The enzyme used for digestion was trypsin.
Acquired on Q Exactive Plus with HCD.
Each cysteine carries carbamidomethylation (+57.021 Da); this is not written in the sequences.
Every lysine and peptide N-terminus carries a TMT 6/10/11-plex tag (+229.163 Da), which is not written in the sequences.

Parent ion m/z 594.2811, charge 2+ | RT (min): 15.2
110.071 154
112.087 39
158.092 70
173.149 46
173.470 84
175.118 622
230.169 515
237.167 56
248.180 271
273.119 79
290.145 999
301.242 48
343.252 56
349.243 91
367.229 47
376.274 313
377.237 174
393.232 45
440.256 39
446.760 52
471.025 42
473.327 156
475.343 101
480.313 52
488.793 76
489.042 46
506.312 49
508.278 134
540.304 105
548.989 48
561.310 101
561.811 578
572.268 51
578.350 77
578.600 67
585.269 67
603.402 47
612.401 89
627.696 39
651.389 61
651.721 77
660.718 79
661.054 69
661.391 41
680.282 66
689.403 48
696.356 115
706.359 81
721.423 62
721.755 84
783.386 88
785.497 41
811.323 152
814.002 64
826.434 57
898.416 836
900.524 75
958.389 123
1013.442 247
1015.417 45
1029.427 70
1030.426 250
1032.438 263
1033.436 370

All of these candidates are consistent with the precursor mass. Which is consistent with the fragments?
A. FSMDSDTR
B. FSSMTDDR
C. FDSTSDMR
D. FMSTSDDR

Option D.

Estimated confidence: 0.99
Explained peaks: 112.09 = imm R-NH3, 158.09 = y1-NH3, 175.12 = y1, 230.17 = tag ion, 273.12 = y2-NH3, 290.15 = y2, 349.24 = a1, 377.24 = b1, 508.28 = b2, 585.27 = parent-H2O++, 680.28 = y6, 696.36 = b4, 783.39 = b5, 811.32 = y7, 898.42 = b6, 1013.44 = b7